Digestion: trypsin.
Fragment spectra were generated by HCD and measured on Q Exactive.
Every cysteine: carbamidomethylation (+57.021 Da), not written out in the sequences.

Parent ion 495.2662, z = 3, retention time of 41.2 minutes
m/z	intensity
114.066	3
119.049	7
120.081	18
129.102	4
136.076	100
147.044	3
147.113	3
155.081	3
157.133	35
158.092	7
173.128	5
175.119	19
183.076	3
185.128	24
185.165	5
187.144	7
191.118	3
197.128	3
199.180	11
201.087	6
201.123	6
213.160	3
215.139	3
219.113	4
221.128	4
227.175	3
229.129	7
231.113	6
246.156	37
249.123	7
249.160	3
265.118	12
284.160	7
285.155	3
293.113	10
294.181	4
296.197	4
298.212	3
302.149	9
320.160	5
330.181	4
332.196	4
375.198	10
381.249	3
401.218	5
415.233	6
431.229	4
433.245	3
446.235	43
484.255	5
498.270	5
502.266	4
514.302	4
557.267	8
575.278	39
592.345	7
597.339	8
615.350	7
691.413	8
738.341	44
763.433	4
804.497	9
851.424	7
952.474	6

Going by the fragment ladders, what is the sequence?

Precursor at m/z 495.2662 and 3+, hence neutral mass 1482.777 Da.

The y ions, taken from the C-terminus, build up from water plus a proton (19.018):
y1 175.119: +156.101 = R
y2 246.156: +71.037 = A
y3 375.198: +129.042 = E
y4 446.235: +71.037 = A
y5 575.278: +129.043 = E
y6 738.341: +163.063 = Y
y7 851.424: +113.083 = L/I
y8 952.474: +101.050 = T
Difference between MH+ and the last y ion: 531.31 = an unread stretch

The b-ion series, read from the N-terminus, with a start of 1.007 (one proton):
b2 185.128: +184.121 = tentatively A + L/I, order unknown
b3 332.196: +147.068 = F
b4 433.245: +101.049 = T

Given the precursor mass, the b ion at 433.245 and the y ion at 952.474 break bonds that are 99.07 apart: V

Putting the steps together: {184.121}FTVTLYEAEAR. This is not a full sequence. Mass does not tell L from I, so L stands for either.

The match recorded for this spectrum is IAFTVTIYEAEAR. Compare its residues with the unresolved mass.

- IA: calculated 184.121, observed 184.121
The whole peptide comes to 1482.772 Da, against 1482.777 measured.

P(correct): 99%
Explained peaks:
imm F 120.081
imm Y 136.076
a_2 157.133
y_1-NH3 158.092
TV-CO internal 173.128
y_1 175.119
EA-H2O internal 183.076
b_2 185.128
TI-CO internal 187.144
AF-CO internal 191.118
TI-H2O internal 197.128
EA internal 201.087
TV internal 201.123
TI internal 215.139
AF internal 219.113
FT-CO internal 221.128
y_2-NH3 229.129
FT-H2O internal 231.113
y_2 246.156
FT internal 249.123
YE-CO internal 265.118
YE internal 293.113
AFT-H2O internal 302.149
AFT internal 320.160
b_3 332.196
y_3 375.198
b_4-H2O 415.233
b_4 433.245
y_4 446.235
b_5-H2O 514.302
y_5-H2O 557.267
y_5 575.278
b_6-H2O 615.350
y_6 738.341
y_7 851.424
y_8 952.474
Probable second peptide in the scan: AIIVANLFK [z=2] - y_1 147.113, y_2 294.181, b_3 298.212, y_5 592.345, y_6 691.413, y_7 804.497